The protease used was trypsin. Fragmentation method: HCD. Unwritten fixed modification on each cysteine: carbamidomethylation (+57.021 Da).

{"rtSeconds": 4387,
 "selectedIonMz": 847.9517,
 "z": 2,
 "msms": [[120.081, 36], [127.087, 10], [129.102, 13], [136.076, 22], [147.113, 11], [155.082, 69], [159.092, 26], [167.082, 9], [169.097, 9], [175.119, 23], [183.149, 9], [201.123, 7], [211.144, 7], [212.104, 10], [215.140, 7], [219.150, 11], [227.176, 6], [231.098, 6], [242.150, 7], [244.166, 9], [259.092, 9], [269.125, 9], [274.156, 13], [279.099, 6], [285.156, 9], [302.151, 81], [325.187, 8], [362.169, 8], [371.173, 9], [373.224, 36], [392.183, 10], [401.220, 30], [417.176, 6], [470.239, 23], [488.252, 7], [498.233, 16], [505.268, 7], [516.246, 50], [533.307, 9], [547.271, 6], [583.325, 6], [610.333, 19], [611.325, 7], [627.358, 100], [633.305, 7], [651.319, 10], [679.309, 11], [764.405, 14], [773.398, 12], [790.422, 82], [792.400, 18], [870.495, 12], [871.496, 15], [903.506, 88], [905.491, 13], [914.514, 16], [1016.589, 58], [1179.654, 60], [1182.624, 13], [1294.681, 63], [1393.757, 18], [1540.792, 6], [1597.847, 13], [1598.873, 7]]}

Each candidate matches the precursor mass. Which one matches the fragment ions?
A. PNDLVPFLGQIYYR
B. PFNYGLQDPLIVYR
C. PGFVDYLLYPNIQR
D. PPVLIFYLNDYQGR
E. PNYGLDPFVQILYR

C.

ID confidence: confident
Peak identities:
- y1, 175.119
- y5, 627.358
- y6, 790.422
- y7, 903.506
- y8, 1016.589
- y9, 1179.654
- y10, 1294.681
- y11, 1393.757
- y13, 1597.847
- b2, 155.082
- b3, 302.151
- b4, 401.220
- b5, 516.246
- b6, 679.309
- b7, 792.400
- y5-NH3, 610.333
- y6-NH3, 773.398
- b5-H2O, 498.233
- a2, 127.087
- a3, 274.156
- a4, 373.224
- a5, 488.252
- a6, 651.319
- internal PN, 212.104
- internal LL, 227.176
- internal IQ, 242.150
- internal DY, 279.099
- internal PNI, 325.187
- internal FVD, 362.169
- internal DYL, 392.183
- internal DYLL, 505.268
- immonium F, 120.081
- immonium Y, 136.076